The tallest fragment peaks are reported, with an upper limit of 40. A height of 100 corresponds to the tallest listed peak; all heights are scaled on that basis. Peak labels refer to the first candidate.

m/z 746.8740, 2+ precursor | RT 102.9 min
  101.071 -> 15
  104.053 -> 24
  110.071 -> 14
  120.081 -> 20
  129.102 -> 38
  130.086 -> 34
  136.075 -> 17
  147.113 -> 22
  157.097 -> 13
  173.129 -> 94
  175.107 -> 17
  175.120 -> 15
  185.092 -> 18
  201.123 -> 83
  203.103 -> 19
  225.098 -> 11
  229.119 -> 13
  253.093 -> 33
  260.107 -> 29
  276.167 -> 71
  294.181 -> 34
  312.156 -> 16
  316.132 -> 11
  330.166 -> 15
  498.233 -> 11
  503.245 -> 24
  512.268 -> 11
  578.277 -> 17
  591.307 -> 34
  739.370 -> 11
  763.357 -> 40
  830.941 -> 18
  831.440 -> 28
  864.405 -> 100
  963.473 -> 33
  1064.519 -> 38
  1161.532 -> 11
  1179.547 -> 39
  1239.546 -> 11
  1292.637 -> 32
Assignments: 173.129 (a2); 175.120 (y1); 201.123 (b2); 229.119 (int. LD); 276.167 (y2); 312.156 (int. LDT-H2O); 330.166 (int. LDT); 512.268 (b5-H2O); 591.307 (y5); 763.357 (y7); 864.405 (y8); 963.473 (y9); 1064.519 (y10); 1161.532 (y11-H2O); 1179.547 (y11); 1292.637 (y12)
Proposed peptides:
- TVLDTVTGDLSDTR, probability 99%
Chemical formula: C61H105N17O26; Error: -5.5 ppm; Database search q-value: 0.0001; Measured neutral mass: 1491.733 Da; Order not shown by the fragments: T1-V2, G8-D9, L10-D12

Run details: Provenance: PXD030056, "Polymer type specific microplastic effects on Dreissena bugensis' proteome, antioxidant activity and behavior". Material from Dreissena rostriformis bugensis was analysed. Digestion: trypsin. Acquisition was done on Q Exactive HF-X.